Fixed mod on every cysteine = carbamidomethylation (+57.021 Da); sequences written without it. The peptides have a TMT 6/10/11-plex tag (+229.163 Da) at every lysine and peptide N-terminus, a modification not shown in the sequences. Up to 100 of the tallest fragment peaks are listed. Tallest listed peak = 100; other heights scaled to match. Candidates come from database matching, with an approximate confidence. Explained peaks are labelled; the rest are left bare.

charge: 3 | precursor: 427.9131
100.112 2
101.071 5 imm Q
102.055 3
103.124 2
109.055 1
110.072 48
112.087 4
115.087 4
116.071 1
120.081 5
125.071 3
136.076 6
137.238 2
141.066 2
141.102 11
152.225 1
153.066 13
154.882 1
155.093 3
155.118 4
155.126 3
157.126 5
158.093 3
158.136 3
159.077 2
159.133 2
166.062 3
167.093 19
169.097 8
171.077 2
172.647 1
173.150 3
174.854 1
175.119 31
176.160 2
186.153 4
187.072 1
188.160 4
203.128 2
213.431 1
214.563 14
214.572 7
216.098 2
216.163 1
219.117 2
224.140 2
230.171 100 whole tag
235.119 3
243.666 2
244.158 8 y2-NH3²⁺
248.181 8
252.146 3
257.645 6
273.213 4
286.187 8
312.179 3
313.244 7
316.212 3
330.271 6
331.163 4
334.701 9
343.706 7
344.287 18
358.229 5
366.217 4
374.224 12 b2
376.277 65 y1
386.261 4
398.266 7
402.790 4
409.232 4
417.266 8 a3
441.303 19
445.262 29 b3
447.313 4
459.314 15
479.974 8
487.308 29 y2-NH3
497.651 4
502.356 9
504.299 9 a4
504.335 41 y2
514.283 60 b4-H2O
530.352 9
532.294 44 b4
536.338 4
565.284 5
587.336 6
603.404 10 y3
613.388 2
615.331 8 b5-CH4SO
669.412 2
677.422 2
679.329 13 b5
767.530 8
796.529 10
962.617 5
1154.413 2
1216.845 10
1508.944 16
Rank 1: GSASM(ox)VQK (secure)
Modifications: oxidation on M5; Chemical formula: C48[13C]8H98N12[15N]2O17S; Monoisotopic mass: 1280.7164 Da; Error: +0.8 ppm; Explained intensity: 46%; Bond coverage: 6 of 7; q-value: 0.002; Measured neutral mass: 1280.717 Da; Residues the ladder does not order: G1-S2

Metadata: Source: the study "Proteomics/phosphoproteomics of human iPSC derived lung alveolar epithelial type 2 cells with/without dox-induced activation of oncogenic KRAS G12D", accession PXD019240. The specimen is from Homo sapiens. Sample details: strain: iPSC line with NKX2-1 GFP and SFTPC tdTomato reporters; material: iPSC-derived alveolar epithelial type 2 cells; genotype: doxycycline-inducible KRAS G12D in AAVS1; extract: whole proteome; tmt mix: doxycycline vs vehicle. Digested with trypsin. The data come from Q Exactive HF-X. Multiply charged fragments may be listed at their singly charged m/z, since the data were charge-deconvoluted.